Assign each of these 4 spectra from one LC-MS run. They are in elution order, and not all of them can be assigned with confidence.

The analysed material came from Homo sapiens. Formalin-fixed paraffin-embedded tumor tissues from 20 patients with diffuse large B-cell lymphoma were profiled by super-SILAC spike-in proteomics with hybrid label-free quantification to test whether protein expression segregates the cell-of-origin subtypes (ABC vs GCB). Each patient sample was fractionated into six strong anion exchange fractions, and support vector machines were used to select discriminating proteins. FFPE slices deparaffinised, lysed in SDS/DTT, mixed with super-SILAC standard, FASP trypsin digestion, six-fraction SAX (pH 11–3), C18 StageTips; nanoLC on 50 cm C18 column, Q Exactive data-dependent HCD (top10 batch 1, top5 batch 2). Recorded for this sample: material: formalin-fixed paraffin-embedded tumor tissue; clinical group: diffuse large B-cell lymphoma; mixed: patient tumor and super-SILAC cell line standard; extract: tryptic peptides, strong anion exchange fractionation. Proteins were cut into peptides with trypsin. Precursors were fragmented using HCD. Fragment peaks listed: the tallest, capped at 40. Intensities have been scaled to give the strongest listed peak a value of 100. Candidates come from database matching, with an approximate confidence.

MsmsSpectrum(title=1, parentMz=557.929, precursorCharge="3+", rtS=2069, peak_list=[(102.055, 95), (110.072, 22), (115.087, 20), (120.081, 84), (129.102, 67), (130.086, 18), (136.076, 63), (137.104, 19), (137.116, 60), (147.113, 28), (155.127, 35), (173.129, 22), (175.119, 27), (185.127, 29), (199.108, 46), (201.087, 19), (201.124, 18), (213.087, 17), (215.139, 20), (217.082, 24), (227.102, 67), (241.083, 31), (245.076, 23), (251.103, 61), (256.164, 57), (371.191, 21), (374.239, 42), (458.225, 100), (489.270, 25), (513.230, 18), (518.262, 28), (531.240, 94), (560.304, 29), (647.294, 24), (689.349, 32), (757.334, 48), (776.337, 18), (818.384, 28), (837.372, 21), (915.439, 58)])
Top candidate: KEASDPQ(+0.98)PEEADGGLK
Match probability: 98%
Labelled peaks: y9^2 458.225, imm(E) 102.055, b5 531.240, y1-H2O 129.102, y9 915.439, b7 757.334, y4 374.239, y7 689.349, y6 560.304, y8 818.384, y1 147.113, y5 489.270, b8-NH3 837.372, y1-NH3 130.086, b5-H2O 513.230

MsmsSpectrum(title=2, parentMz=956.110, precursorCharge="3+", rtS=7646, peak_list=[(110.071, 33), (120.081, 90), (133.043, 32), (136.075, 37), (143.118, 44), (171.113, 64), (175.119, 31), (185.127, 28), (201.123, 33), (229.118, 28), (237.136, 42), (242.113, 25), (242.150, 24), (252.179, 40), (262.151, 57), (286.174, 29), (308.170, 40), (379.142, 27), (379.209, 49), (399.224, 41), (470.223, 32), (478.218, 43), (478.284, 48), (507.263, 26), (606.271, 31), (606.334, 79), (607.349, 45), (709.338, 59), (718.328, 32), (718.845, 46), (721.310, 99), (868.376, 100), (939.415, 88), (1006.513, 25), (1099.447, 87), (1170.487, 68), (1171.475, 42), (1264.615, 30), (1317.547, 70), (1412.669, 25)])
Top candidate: VHAAVQPGSLDSESGIFAC(+57.02)AFDQSESR isolated at M+1
Match probability: 90%
Labelled peaks: y7 868.376, y6 721.310, imm(F) 120.081, y8 939.415, y9 1099.447, b6 606.334, y11 1317.547, y10 1170.487, int(AV) 171.113, b15-H2O^2 709.338, y2 262.151, b4 379.209, int(AV-CO) 143.118, y4 478.218, b2 237.136, b3 308.170, imm(H) 110.071, int(SL) 201.123, int(PGSLD) 470.223, imm(C(cam)) 133.043, y1 175.119, int(LD) 229.118, int(FAC(+57.02)) 379.142, int(PGS) 242.113, int(AAV) 242.150

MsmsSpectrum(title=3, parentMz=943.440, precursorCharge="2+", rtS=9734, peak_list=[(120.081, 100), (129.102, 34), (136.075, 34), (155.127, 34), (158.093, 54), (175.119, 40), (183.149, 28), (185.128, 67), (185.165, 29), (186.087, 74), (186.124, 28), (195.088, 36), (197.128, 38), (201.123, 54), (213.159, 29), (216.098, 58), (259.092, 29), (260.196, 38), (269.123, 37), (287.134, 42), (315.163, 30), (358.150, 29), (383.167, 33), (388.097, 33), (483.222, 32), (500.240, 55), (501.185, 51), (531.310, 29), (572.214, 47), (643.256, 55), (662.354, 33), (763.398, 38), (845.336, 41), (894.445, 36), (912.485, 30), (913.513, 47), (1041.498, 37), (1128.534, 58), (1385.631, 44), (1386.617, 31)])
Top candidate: NATNVEQ(+0.98)SFMTMAAEIK
Match probability: 50%
Next best: NATNVEQSFMTMAAEIK isolated at M+1, 50%
Labelled peaks under the best match: imm(F) 120.081, b2 186.087, y10 1128.534, int(TN) 216.098, b5 500.240, a2 158.093, b3 287.134, y2 260.196, y7 763.398, b3-H2O 269.123, y9 1041.498, y8 894.445, y1-H2O 129.102, b4-H2O 383.167, y6 662.354, b5-NH3 483.222, y12 1386.617, int(TNV) 315.163, y5 531.310, int(EQ(+0.98)) 259.092

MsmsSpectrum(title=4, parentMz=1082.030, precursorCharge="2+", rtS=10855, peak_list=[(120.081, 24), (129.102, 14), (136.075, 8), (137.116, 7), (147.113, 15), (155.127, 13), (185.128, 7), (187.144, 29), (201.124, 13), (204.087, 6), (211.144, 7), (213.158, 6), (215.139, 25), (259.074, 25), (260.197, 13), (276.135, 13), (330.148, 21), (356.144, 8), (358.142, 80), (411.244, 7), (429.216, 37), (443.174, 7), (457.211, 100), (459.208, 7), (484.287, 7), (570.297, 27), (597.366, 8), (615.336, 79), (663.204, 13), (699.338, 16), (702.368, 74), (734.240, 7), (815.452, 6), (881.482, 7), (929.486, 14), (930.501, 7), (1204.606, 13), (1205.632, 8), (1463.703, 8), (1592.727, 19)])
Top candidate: QMVVLEEEFQ(+0.98)NISPEELK
Match probability: 80%
Next best: QMVVLEEEFQN(+0.98)ISPEELK, 5%; anything else, 15%
Too few site-determining ions to place the modification firmly.
Labelled peaks under the best match: y5 615.336, y6 702.368, imm(F) 120.081, y13 1592.727, y1 147.113, y8 929.486, y1-H2O 129.102, y2 260.197, int(PEE) 356.144, y12 1463.703, int(SPEE) 443.174, y7 815.452